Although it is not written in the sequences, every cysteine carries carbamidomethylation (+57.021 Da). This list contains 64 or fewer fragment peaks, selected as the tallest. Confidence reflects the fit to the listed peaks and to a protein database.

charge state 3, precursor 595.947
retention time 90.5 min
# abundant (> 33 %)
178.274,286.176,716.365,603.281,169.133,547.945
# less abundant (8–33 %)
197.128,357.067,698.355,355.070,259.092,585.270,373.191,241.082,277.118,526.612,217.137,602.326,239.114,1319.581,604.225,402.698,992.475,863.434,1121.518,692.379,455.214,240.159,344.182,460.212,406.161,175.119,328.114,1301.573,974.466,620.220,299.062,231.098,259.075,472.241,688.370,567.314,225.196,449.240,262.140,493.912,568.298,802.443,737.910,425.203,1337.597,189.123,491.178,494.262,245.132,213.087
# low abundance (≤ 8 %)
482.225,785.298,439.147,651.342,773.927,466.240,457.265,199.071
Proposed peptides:
* LMQTEIFEEESYPVA, 0.99
Modified residues: none; Molecular formula: C80H120N16O28S; Intensity explained: 38%; Backbone bonds with an ion: 10 of 14; From protein: DNA replication licensing factor MCM3 (MCM3, P24279); Taxon: Saccharomyces cerevisiae; Specificity: one end was not made by the enzyme; Residues whose order the peaks leave open: L1-M2, T4-E5, E10-S11, V14-A15
Identified fragments: y2+ (189.123) | a2+ (217.137) | b2+ (245.132) | y3+ (286.176) | int(TEI) (344.182) | b3+ (373.191) | int(FEE) (406.161) | y4+ (449.240) | int(QTEI) (472.241) | b5-H2O+ (585.270) | b5+ (603.281) | a6+ (688.370) | b6-H2O+ (698.355) | b6+ (716.365) | b7+ (863.434) | b8-H2O+ (974.466) | b8+ (992.475) | b9+ (1121.518) | b11-H2O+ (1319.581) | b11+ (1337.597)

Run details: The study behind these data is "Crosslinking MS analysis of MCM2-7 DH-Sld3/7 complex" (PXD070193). Source organism: Saccharomyces cerevisiae. The sample: run type: fraction series; material: purified MCM2-7 double hexamer-Sld3/Sld7 protein complex; treatment: BS3 crosslinking; dose: 5 mM BS3; extract: tryptic peptides, size exclusion enriched crosslinked peptides; fraction: SEC fraction 9. Enzyme used for proteolysis: trypsin. Instrument: Orbitrap Fusion Lumos.